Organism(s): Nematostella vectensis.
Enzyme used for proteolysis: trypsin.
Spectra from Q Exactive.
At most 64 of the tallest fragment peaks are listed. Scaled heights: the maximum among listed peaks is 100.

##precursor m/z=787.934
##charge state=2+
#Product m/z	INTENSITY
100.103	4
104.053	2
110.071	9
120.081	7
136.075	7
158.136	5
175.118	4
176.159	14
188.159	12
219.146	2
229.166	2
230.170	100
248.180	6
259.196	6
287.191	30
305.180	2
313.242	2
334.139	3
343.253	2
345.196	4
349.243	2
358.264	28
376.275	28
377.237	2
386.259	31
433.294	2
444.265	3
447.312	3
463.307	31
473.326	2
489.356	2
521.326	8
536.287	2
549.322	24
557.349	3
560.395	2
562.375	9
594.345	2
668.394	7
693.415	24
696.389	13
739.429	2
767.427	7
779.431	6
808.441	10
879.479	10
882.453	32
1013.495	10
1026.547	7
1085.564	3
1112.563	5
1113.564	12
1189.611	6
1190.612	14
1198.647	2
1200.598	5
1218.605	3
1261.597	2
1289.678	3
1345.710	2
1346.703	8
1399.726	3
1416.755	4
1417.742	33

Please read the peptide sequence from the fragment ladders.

The precursor is at m/z 787.934, its charge is 2+, and its neutral mass is 1573.853 Da.

We read the y series from the C-terminus, starting from water plus a proton (19.018):
y1 376.275: +357.257 = K(+229.16)
y2 463.307: +87.032 = S
y3 562.375: +99.068 = V
y4 693.415: +131.040 = M
y5 808.441: +115.026 = D
y6 879.479: +71.038 = A
y7 1026.547: +147.068 = F
y8 1189.611: +163.064 = Y
Last y ion to MH+: 385.25 = a gap, perhaps R, or G + V, after taking off the terminal +229.16

The b-ion series, read from the N-terminus, with a start of 1.007 (one proton):
b1 287.191: +286.184 = G with the terminal +229.16
b2 386.259: +99.068 = V
b3 549.322: +163.063 = Y
b4 696.389: +147.067 = F
b5 767.427: +71.038 = A
b6 882.453: +115.026 = D
b7 1013.495: +131.042 = M
b8 1112.563: +99.068 = V
From: last b ion; to: whole peptide (MH+ - H2O); difference: 444.29 = a gap, perhaps K(+229.16) + S

The matching peptide is [+229.1629]-GVYFADMVSK[+229.1629]; 1573.858 Da is its calculated mass.

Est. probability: 0.99
What each peak is:
ion	m/z
imm(M)	104.053
imm(F)	120.081
imm(Y)	136.075
cleaved tag	230.170
a_1+	259.196
b_1+	287.191
int. FAD	334.139
a_2+	358.264
y_1+	376.275
b_2+	386.259
y_2+	463.307
a_3+	521.326
b_3+	549.322
y_3+	562.375
a_4+	668.394
y_4+	693.415
b_4+	696.389
a_5+	739.429
b_5+	767.427
y_5+	808.441
y_6+	879.479
b_6+	882.453
b_7+	1013.495
y_7+	1026.547
b_8+	1112.563
y_8+	1189.611